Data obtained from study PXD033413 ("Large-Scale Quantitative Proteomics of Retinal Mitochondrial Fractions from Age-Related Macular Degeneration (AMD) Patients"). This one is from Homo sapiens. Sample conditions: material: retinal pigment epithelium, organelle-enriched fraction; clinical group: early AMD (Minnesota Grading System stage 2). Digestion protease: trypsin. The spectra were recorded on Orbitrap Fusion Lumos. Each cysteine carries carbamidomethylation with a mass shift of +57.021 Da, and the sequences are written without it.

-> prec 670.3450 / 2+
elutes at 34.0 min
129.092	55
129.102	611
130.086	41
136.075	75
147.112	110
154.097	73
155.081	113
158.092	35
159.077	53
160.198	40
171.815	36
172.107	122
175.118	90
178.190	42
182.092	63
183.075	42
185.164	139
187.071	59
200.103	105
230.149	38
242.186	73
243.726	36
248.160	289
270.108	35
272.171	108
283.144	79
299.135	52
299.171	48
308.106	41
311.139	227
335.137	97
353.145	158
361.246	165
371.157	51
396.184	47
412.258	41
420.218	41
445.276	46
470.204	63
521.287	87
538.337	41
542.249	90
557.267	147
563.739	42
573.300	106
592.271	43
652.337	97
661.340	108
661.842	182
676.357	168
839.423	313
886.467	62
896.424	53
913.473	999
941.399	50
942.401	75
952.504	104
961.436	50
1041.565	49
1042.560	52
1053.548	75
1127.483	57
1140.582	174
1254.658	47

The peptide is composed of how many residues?
Length: 12 residues.

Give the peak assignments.
y1 (147.112); y2 (248.160); y3 (361.246); y6 (676.357); y7 (839.423); y7(2+) (420.218); y8 (952.504); y9 (1053.548); y10 (1140.582); b2 (200.103); y1-H2O (129.102); y1-NH3 (130.086); y2-H2O (230.149); b2-H2O (182.092); b2-NH3 (183.075); b3-NH3 (270.108); b4-NH3 (371.157); b9-H2O (961.436); a2 (172.107); precursor-H2O(2+) (661.340); precursor-NH3(2+) (661.842); Imm-Y (136.075)

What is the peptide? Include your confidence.
QASTLYSNNITK
Confidence: 99%

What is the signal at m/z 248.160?
Identity of m/z 248.160: y2 - the last 2 residues (TK), charge 1+.